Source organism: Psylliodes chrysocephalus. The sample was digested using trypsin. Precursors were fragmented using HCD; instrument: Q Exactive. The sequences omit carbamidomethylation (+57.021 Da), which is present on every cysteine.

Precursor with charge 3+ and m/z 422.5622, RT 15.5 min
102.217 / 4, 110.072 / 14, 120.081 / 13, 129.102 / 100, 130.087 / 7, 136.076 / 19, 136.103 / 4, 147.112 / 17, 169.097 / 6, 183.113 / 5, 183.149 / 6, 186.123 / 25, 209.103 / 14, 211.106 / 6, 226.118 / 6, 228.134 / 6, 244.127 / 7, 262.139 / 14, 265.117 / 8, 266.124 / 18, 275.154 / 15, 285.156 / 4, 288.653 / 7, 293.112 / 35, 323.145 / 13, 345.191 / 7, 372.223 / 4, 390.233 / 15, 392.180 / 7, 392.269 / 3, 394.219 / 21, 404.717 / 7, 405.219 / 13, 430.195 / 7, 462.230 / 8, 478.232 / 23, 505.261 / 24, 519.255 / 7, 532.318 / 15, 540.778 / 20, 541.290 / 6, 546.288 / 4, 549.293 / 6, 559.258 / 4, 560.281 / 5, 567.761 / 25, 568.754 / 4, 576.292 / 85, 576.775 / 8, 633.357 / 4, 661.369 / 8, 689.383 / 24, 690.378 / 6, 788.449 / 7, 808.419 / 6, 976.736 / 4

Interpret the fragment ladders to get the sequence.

A precursor at m/z 422.5622 with charge 3+ means a neutral mass of 1264.665 Da.

We read the y series from the C-terminus, starting from water plus a proton (19.018):
y1 147.112: +128.094 = K
y2 262.139: +115.027 = D
y3 390.233: +128.094 = K
y4 505.261: +115.028 = D
y5 576.292: +71.031 = A
y6 689.383: +113.091 = L/I
y7 788.449: +99.066 = V
Going from the last y ion to the whole peptide (MH+): 477.22 = an open gap

The b-ion series, read from the N-terminus, with a start of 1.007 (one proton):
b2 186.123: +185.116 = a gap that could be G + K
b4 478.232: +292.109 = a gap that could be E + Y
b6 690.378: +212.146 = a gap that could be L/I + V

That gives [185.116 Da][292.109 Da]VLADKDK; these steps do not settle the rest. Any L could be I.

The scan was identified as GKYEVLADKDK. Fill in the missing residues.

185.116: GK, 185.116 by calculation
292.109: YE, 292.106 by calculation
Total: 1264.666 Da calculated, 1264.665 Da from the precursor.

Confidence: 0.99
Explained peaks: 129.102 is y_1-18; 130.087 is y_1-17; 136.076 is immonium Y; 147.112 is y_1; 169.097 is b_2-17; 186.123 is b_2; 244.127 is y_2-18; 262.139 is y_2; 265.117 is int YE-28; 288.653 is y_5(2+); 293.112 is int YE; 345.191 is y_6(2+); 372.223 is y_3-18; 390.233 is y_3; 392.180 is int YEV; 430.195 is int ADKD; 478.232 is b_4; 505.261 is y_4; 540.778 is y_9(2+); 560.281 is b_10(2+); 576.292 is y_5; 689.383 is y_6; 690.378 is b_6; 788.449 is y_7